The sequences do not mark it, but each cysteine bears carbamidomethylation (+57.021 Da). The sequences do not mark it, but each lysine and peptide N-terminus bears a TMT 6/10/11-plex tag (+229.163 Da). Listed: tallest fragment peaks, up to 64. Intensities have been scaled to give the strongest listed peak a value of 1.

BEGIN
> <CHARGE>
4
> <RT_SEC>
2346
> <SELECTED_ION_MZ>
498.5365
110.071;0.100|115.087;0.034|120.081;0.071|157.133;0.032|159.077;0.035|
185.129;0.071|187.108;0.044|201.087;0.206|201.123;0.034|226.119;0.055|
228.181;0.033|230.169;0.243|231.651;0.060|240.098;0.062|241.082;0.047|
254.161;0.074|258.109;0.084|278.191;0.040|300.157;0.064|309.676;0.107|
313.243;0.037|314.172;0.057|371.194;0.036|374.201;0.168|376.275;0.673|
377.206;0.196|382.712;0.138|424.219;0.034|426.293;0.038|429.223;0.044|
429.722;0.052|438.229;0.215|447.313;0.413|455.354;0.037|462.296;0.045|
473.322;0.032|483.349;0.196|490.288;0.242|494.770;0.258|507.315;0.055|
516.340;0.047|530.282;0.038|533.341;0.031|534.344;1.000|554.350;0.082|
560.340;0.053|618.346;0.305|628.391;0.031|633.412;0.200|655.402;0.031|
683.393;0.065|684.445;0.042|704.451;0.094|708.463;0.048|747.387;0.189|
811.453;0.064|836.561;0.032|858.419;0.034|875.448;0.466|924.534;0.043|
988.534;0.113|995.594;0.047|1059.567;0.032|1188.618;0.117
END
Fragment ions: y_1 (376.275); y_2 (447.313); y_3 (534.344); y_4 (633.412); y_5 (704.451); b_1 (377.206); b_2 (490.288); b_3 (618.346); b_4 (747.387); b_5 (875.448); b_6 (988.534); b_7 (1059.567); b_8 (1188.618); b_2-CH4SO (426.293); b_3-CH4SO (554.350); b_4-CH4SO (683.393); b_5-CH4SO (811.453); b_5-NH3 (858.419); b_6-CH4SO (924.534); a_2 (462.296); LA-CO internal (157.133); SA internal (159.077); LA internal (185.129); VS internal (187.108); AE internal (201.087); QE-H2O internal (240.098); QE internal (258.109); AEV internal (300.157); LAE internal (314.172); LQE internal (371.194); tag ion (230.169)
Rank 1: M(ox)LQEQLAEVAVSAK - 0.99
Elemental formula: C81[13C]8H153N19[15N]2O27S
Mass error: -0.3 ppm
Explained intensity: 70%
Backbone bonds with an ion: 13 of 13
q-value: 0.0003
Protein match: Collagen alpha-2(IX) chain (COL9A2, Q14055)
Measured neutral mass: 1990.117 Da

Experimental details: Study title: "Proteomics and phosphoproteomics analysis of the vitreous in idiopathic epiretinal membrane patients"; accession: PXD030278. The sample under study is from Homo sapiens. The study characterizes the vitreous proteome and phosphoproteome of patients with idiopathic epiretinal membrane, compared with patients with idiopathic macular hole as controls, to find fibrosis-related biomarkers and therapeutic targets. Samples were TMT-labelled and pooled, with parallel reaction monitoring used for verification. Vitreous lysed with protease and phosphatase inhibitors, acetone-precipitated, trypsin-digested, TMT-labelled, high-pH RP fractionated into 9 fractions, IMAC phosphopeptide enrichment; nanoLC-MS/MS on Orbitrap Exploris 480 with FAIMS, DDA HCD. Recorded for this sample: material: vitreous humor. Enzyme used for proteolysis: trypsin. Which instrument and fragmentation? Orbitrap Exploris 480 and HCD.